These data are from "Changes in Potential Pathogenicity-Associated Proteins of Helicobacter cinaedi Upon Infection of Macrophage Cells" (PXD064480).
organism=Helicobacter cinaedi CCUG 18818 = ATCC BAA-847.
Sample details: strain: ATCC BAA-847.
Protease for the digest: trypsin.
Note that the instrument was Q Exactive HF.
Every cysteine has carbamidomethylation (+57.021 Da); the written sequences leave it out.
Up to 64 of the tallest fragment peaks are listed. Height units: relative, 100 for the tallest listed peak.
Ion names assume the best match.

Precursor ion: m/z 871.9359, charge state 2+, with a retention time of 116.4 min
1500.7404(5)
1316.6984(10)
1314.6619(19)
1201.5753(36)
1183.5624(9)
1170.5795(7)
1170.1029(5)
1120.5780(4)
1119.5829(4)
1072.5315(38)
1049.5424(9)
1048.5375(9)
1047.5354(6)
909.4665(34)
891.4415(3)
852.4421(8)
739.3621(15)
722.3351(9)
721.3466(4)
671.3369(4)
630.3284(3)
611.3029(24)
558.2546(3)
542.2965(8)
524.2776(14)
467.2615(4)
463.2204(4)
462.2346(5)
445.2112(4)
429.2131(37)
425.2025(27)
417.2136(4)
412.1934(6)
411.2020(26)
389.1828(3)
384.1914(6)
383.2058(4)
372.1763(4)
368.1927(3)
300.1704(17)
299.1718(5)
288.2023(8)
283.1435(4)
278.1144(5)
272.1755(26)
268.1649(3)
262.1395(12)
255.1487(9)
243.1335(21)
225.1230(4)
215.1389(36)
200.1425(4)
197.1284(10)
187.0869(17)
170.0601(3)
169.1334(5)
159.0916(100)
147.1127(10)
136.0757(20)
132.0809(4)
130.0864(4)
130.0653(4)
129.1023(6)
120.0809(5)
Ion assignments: 147.1127 (y1) | 262.1395 (y2) | 425.2025 (y3) | 611.3029 (y5) | 739.3621 (y6) | 852.4421 (y7) | 909.4665 (y8) | 1072.5315 (y9) | 1201.5753 (y10) | 1314.6619 (y11) | 1500.7404 (y12) | 243.1335 (b2) | 429.2131 (b3) | 542.2965 (b4) | 671.3369 (b5) | 129.1023 (y1-H2O) | 130.0864 (y1-NH3) | 721.3466 (y6-H2O) | 722.3351 (y6-NH3) | 1183.5624 (y10-H2O) | 225.1230 (b2-H2O) | 411.2020 (b3-H2O) | 215.1389 (a2) | 272.1755 (int(IW-CO)) | 299.1718 (int(GIQ)) | 300.1704 (int(IW)) | 462.2346 (int(YGIQ)) | 463.2204 (int(LEYG)) | 136.0757 (Y immonium) | 159.0916 (W immonium)
Peptide call: EIWLEYGIQSVYDK
Match probability: 99%
Could also be: none close
Modifications: none; Calculated monoisotopic mass: 1741.8563 Da; Intensity explained: 74%